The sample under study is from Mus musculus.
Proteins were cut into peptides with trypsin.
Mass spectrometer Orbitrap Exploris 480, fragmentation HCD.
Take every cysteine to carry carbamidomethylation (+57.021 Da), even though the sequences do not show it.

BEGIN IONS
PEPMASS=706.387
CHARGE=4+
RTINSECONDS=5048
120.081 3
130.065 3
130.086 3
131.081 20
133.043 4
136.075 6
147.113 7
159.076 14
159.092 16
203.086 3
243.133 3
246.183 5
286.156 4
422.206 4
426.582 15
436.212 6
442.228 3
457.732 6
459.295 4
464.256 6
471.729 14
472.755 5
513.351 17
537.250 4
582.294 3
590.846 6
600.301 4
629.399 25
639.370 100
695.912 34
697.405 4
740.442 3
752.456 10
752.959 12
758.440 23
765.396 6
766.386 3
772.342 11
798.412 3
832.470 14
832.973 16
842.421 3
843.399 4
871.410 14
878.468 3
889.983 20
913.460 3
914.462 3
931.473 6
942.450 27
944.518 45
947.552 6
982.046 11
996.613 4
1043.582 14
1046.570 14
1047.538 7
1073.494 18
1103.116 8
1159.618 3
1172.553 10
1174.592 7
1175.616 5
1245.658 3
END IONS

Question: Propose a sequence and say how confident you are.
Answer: SASGTTLLEALDCILPPTRPTDKPLR (secure)

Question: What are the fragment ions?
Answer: 639.370 y11++ | 695.912 y12++ | 889.983 y15++ | 131.081 a2 | 513.351 y4 | 832.973 y14++ iso1 | 426.582 y11+++ | 1046.570 y18++ | 159.076 b2 | 832.470 y14++ | 752.959 y13++ iso1 | 982.046 y17++ | 752.456 y13++ | 1103.116 y19++ | 590.846 y10++ | 931.473 b10 | 600.301 b7-H2O | 133.043 imm. C(cam) | 243.133 internal-LE | 842.421 b9-H2O | 442.228 internal-PTDK | 913.460 b10-H2O

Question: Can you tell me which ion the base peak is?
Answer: Identity of m/z 639.370: y11++ - the last 11 residues (PPTRPTDKPLR), charge 2+.

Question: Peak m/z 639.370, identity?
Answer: Ion y11++ is the peak at m/z 639.370: the last 11 residues (PPTRPTDKPLR), charge 2+.

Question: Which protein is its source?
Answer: Elongation factor 1-alpha 1 (Eef1a1, P10126), residues 222 to 247.